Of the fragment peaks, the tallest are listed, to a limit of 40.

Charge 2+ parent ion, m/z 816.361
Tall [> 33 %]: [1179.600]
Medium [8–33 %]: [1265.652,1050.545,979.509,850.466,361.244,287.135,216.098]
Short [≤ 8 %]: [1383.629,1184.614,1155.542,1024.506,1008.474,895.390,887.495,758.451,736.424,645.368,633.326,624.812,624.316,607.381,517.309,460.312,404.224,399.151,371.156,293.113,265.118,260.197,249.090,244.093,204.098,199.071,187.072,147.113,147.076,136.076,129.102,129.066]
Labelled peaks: {"y1-H2O": 129.066, "immonium Y": 136.076, "y1": 147.076, "y2-NH3": 187.072, "y2": 204.098, "b2": 249.090, "y7": 895.390, "y9": 1155.542, "y11": 1383.629}
Top hit: TM[+15.9949]NNFLDREQYGQ, 90%
Monoisotopic mass: 1630.7046 Da; Explained intensity: 11%; Bond coverage: 5 of 12; Protein match: Desmoglein-1 (DSG1, Q02413); Protein positions: 220-232; Termini: one end was not made by the enzyme

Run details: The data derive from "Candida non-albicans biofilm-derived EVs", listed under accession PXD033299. The biological source of the sample is Lodderomyces parapsilosis CDC317. Experimental condition: strain: CDC 317 (ATCC MYA-4646); material: biofilm-derived extracellular vesicles; medium: RPMI 1640; time: 48 h biofilm; setting: biofilm in roller bottles, 37 °C. Proteolytic enzyme: trypsin. Instrument: Q Exactive.